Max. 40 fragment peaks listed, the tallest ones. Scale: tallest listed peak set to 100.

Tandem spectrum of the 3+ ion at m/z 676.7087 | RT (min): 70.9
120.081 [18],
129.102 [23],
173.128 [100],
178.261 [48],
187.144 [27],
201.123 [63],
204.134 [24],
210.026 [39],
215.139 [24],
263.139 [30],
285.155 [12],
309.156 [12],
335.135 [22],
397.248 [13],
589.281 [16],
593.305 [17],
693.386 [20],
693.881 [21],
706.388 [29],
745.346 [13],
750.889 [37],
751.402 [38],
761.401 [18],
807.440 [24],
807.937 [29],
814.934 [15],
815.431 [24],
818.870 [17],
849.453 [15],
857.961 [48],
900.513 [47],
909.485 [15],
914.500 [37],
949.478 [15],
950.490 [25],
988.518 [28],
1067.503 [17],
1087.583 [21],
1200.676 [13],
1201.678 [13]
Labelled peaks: a2 173.128 | b2 201.123 | y16++ 857.961 | y14++ 750.889 | y17++ 914.500 | y15++ isotope 807.937 | y8 988.518 | internal-IT-CO 187.144 | y2 204.134 | y15++ 807.440 | internal-IT 215.139 | y1-H2O 129.102 | y9 1087.583 | y13++ 693.386 | y6 761.401 | y16-NH3++ 849.453 | y10 isotope 1201.678 | y10 1200.676 | b4-H2O 397.248
Suggested sequence: SIITLDGGALVQVQKWDGK
How sure: 99%
Mods: none; Theoretical neutral mass: 2027.1051 Da; Error: -0.4 ppm; Explained intensity: 54%; Backbone bonds with an ion: 10 of 18

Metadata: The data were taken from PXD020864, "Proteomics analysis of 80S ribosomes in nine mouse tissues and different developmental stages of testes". The sample material stems from Mus musculus. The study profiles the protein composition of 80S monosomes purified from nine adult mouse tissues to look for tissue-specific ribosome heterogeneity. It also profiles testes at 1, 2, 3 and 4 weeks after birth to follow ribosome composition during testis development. Experimental condition: material: kidney; time: adult; extract: 80S ribosome (monosome) proteins. The digesting enzyme was trypsin. Measured on Orbitrap Fusion Lumos (HCD).